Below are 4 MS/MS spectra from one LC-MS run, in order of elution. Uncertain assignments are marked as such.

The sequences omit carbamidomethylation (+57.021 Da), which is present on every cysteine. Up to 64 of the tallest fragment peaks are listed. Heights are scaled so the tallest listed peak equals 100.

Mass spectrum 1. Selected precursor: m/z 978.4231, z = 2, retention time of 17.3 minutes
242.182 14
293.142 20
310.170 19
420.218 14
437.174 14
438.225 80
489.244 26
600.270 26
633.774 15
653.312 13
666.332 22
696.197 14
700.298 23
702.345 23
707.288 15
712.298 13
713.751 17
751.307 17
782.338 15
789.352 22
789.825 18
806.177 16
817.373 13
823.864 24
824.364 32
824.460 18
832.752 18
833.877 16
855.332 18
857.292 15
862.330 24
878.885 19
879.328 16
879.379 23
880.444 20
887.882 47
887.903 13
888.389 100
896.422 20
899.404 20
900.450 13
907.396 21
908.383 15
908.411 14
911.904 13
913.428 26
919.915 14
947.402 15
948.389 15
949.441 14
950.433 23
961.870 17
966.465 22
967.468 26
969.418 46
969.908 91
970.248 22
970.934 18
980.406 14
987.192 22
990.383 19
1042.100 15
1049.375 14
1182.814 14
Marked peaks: [(666.332, "y5"), (966.465, "y8 +SGR"), (907.396, "y15(2+)"), (862.330, "b8"), (990.383, "b9 +Q"), (823.864, "b15(2+)"), (887.882, "b16(2+) +Q"), (949.441, "y8-17"), (789.352, "y13-18(2+)"), (789.825, "y13-17(2+)"), (751.307, "b14-17(2+)"), (878.885, "b16-18(2+)"), (879.379, "b16-17(2+)"), (969.418, "precursor-18(2+)"), (969.908, "precursor-17(2+)"), (824.364, "b15(2+) M+1"), (967.468, "y8 M+1")]
ID: AASMQEDEQSGRDLQQY (prob. 0.70); another sequence or form (prob. 0.30)

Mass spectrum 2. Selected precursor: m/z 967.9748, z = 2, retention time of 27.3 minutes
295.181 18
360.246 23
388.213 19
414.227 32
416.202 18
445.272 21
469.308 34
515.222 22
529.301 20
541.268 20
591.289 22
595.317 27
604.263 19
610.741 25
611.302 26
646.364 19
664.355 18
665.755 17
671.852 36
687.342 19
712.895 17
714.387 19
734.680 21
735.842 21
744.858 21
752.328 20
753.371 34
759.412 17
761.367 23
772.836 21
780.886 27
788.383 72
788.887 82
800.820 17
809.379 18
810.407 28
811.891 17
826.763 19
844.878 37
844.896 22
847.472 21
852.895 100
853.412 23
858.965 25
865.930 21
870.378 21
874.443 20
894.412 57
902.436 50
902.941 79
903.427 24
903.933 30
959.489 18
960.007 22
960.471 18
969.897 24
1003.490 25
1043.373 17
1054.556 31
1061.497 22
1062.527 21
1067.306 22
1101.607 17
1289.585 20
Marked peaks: [(646.364, "y6"), (1061.497, "y10"), (903.427, "y16(2+)"), (761.367, "b6"), (874.443, "b7 +I"), (1003.490, "b8 +E"), (1289.585, "b11 +NAT"), (788.383, "b14(2+) +TNA"), (852.895, "b15(2+) +E"), (902.436, "b16(2+) +V"), (687.342, "b12-17(2+)"), (959.489, "precursor-17(2+)"), (788.887, "b14(2+) M+1"), (902.941, "b16(2+) M+1"), (903.933, "y16(2+) M+1")]
ID: EFQREAIENATTNAEVL (prob. 0.85); another sequence or form (prob. 0.15)

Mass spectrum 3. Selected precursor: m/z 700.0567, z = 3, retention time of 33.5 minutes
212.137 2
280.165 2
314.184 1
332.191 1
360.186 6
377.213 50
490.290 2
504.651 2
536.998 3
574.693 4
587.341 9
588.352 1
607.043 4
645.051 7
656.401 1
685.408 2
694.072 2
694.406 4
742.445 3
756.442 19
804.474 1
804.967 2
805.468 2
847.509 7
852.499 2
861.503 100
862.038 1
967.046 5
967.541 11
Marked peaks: [(490.290, "y4"), (587.341, "y5 +P"), (656.401, "b11(2+)"), (756.442, "b13(2+) +SL"), (804.967, "b14(2+) +P"), (861.503, "b15(2+) +L"), (967.046, "b17(2+) +PN"), (852.499, "b15-18(2+)"), (694.072, "precursor-18(3+)"), (694.406, "precursor-17(3+)"), (588.352, "y5 M+1"), (805.468, "b14(2+) M+1"), (967.541, "b17(2+) M+1")]
ID: RKLLEGEESRISLPLPNF (prob. 0.60); another sequence or form (prob. 0.40)

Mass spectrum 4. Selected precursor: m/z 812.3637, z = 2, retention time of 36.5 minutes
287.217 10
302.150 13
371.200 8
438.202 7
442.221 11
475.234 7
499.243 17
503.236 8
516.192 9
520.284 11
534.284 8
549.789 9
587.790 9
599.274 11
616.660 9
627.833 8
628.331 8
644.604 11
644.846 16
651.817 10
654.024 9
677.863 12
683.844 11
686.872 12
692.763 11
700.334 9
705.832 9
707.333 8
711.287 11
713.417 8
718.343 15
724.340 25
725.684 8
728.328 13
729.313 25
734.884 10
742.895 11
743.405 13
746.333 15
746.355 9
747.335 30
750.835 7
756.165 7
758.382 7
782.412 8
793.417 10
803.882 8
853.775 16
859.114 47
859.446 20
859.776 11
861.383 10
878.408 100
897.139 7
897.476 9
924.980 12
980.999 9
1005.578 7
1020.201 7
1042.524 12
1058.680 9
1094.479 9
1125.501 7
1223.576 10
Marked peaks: [(724.340, "y6"), (878.408, "y8 +PG"), (599.274, "b6"), (746.333, "b7 +F"), (1125.501, "b11"), (861.383, "y8-17"), (728.328, "b7-18"), (729.313, "b7-17"), (718.343, "a7"), (803.882, "precursor-17(2+)"), (302.150, "int(GFP)"), (503.236, "int(PSNGF)")]
ID: GWPSNGFPGPQGPYY (prob. 0.90)

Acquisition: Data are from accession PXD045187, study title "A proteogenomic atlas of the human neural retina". Source organism: Homo sapiens. Sample details: material: neural retina; clinical group: healthy (no visual impairment). Protease used: chymotrypsin. Acquired on timsTOF Pro 2.